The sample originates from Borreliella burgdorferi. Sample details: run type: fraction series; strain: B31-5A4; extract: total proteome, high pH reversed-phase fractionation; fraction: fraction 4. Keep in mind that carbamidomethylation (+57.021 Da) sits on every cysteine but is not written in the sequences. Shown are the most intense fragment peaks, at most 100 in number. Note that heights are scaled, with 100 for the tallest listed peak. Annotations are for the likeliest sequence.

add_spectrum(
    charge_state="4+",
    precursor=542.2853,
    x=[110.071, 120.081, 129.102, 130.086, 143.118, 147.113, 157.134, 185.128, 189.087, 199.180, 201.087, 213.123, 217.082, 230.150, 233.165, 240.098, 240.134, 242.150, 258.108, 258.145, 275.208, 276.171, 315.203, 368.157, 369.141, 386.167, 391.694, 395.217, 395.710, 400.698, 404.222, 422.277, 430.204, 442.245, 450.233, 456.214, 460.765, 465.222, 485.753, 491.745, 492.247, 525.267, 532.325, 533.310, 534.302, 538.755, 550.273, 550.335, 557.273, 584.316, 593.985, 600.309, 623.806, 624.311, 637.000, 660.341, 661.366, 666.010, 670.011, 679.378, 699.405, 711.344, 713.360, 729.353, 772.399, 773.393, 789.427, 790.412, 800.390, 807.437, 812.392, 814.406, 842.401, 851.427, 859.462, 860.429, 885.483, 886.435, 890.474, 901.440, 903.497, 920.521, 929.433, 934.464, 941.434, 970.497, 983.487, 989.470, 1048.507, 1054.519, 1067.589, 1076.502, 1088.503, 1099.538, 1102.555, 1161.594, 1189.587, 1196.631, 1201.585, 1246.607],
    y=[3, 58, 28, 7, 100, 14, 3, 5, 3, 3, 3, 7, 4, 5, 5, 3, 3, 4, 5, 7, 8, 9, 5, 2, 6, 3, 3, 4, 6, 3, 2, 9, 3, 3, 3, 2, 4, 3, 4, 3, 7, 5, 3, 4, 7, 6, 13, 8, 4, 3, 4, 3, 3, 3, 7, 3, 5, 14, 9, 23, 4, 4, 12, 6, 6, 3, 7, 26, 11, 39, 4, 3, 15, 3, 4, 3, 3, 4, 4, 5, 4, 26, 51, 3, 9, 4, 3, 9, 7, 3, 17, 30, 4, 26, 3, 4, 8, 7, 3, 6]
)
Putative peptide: no reliable match
Measured neutral mass: 2165.112 Da